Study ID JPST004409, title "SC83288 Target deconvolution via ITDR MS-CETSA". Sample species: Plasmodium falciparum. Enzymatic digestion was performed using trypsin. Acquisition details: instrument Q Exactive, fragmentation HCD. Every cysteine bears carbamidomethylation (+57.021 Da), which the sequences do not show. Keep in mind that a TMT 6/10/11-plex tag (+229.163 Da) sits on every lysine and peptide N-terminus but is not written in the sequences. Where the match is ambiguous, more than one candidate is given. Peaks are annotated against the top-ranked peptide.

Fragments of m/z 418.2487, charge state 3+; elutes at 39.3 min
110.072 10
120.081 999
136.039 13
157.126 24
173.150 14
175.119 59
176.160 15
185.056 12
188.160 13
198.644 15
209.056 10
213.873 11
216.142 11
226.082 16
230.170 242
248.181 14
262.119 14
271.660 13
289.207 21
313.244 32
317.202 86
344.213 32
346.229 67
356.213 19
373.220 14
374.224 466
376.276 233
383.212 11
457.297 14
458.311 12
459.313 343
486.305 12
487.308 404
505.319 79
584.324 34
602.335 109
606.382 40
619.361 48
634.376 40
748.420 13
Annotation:
376.276 → y1
505.319 → y2
619.361 → y3
317.202 → b1
374.224 → b2
487.308 → b3
634.376 → b4
748.420 → b5
602.335 → y3-NH3
356.213 → b2-H2O
289.207 → a1
346.229 → a2
459.313 → a3
606.382 → a4
262.119 → int. FN
120.081 → imm. F
230.170 → intact tag
Sequence: SGLFNEK
Est. probability: 0.98
Also possible: nothing close
Formula: C51[13C]8H95N11[15N]2O16 | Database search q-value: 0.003 | Source protein: S-antigen protein (PF10_0343, Q03400) | Protein positions: 44-50 | Protein's organism: Plasmodium falciparum | Precursor neutral mass: 1251.724 Da | Order not shown by the fragments: none